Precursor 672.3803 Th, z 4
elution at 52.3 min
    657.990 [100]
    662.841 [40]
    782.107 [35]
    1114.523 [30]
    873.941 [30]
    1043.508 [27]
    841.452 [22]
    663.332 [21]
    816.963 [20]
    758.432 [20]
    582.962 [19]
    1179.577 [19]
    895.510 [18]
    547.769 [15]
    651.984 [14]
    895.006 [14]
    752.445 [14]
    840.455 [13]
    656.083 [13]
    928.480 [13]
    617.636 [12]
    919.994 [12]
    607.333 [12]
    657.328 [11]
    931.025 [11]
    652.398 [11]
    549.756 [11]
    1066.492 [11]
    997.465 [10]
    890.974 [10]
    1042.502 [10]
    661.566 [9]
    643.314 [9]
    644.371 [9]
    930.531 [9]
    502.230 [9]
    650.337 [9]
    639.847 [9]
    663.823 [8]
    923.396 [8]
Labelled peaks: 652.398 -> y11 2+, 752.445 -> y13 2+, 816.963 -> y14 2+, 895.006 -> y16 2+, 930.531 -> y17 2+, 758.432 -> y21 3+, 782.107 -> y22 3+, 895.510 -> y16 2+ iso1, 931.025 -> y17 2+ iso1
Best candidate: [Acetyl]-ATKAGVEKAGVEAEAPQVHRIRITL
Probability: 0.75
Alternative assignments: ATK[Acetyl]AGVEKAGVEAEAPQVHRIRITL (prob. 0.10)
The doubt is over which residue is modified.
Protein's organism: Chlamydomonas reinhardtii

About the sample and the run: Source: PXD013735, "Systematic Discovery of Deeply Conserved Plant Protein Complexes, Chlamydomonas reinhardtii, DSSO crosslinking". The material is from Chlamydomonas reinhardtii. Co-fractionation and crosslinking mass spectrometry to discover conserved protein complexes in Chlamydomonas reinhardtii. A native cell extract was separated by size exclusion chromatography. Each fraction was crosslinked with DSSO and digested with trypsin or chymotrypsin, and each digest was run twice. Recorded for this sample: run type: fraction series; strain: UTEX 90; material: whole-cell native extract; treatment: DSSO crosslinking (0.5 mM, 1 hour); extract: size exclusion chromatography fraction of native extract; fraction: SEC fraction 16. Digestion enzyme: chymotrypsin. Spectra from Orbitrap Fusion Lumos, fragmentation method CID.